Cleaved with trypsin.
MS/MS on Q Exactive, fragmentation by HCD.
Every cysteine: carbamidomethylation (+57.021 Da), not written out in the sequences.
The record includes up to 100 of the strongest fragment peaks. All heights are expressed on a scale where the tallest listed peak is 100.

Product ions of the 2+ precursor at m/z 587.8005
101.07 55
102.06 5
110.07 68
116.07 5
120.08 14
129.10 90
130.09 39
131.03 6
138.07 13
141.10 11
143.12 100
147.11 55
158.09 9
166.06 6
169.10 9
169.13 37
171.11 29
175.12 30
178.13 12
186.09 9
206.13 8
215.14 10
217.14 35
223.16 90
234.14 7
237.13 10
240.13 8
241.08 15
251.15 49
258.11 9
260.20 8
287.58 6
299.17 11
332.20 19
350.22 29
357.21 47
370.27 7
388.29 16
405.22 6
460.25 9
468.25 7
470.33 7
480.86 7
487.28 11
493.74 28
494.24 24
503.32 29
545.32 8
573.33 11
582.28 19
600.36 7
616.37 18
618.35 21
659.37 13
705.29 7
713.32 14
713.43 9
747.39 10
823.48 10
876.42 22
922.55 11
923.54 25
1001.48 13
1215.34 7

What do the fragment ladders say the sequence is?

The precursor ion (m/z 587.8005, charge 2+) has a neutral mass of 1173.586 Da.

The y ladder begins at 19.018 (water plus a proton) and is read from the C-terminus:
y1 147.11: +128.09 = K
y2 260.20: +113.09 = L/I
y3 388.29: +128.09 = K
y4 503.32: +115.03 = D
y5 618.35: +115.03 = a gap consistent with D
y6 747.39: +129.04 = E
y7 876.42: +129.03 = E
Beyond the last y ion, up to the whole peptide (MH+): 298.17 = a gap (residues unknown)

The b series is read from the N-terminus and starts from a proton (1.007):
b2 171.11: +170.10 = a gap that may be A + V, or G + L/I (this step gives no order)
b3 299.17: +128.06 = Q

These singly charged ions give only part of the sequence: [gap 170.10]QEE[gap 115.03]DKLK. L stands for leucine or isoleucine, which have the same mass.

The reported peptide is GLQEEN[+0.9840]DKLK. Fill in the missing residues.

GL weighs 170.106, for the gap of 170.10.
N[+0.9840] weighs 115.027, for the gap of 115.03.
Its calculated mass is 1173.588 Da, and the precursor gives 1173.586.

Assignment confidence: high
Peak identities:
imm. Q	101.07
imm. E	102.06
y1-H2O	129.10
y1-NH3	130.09
a2	143.12
y1	147.11
b2	171.11
y2	260.20
b3	299.17
internal DKL	357.21
y3	388.29
y8-H2O++	493.74
y8-NH3++	494.24
y4	503.32
y5	618.35
y6	747.39
y7	876.42